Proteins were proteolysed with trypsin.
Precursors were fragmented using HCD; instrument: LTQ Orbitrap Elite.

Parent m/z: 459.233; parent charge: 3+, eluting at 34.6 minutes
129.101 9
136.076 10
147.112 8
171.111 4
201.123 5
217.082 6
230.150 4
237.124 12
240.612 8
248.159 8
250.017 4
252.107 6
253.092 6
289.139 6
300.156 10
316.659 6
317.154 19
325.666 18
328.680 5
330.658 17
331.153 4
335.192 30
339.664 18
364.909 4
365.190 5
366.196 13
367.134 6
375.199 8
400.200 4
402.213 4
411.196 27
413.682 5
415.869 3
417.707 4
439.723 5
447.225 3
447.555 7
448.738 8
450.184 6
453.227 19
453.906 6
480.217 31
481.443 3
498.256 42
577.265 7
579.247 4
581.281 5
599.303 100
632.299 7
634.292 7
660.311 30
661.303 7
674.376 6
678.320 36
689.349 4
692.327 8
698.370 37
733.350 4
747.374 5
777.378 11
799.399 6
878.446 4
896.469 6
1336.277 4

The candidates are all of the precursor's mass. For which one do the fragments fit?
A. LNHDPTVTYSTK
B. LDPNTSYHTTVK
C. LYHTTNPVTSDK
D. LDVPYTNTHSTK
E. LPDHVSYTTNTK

A
Matched b and y ion counts: 19 for A, 1 for B, 1 for C, 4 for D and 2 for E.

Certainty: high
Ions assigned:
- y1-H2O, 129.101
- immonium Y, 136.076
- y1, 147.112
- internal TV, 201.123
- y2-H2O, 230.150
- b4++, 240.612
- y2, 248.159
- internal NH, 252.107
- internal HD, 253.092
- b5++, 289.139
- y5++, 300.156
- b6-H2O++, 330.658
- b6-NH3++, 331.153
- y3, 335.192
- b6++, 339.664
- b3, 365.190
- internal NHD, 367.134
- b8++, 439.723
- y8++, 448.738
- prec-H2O+++, 453.227
- b4, 480.217
- y4, 498.256
- b5, 577.265
- y5, 599.303
- b6-H2O, 660.311
- b6-NH3, 661.303
- b6, 678.320
- y6, 698.370
- b7, 777.378
- b8, 878.446
- y8, 896.469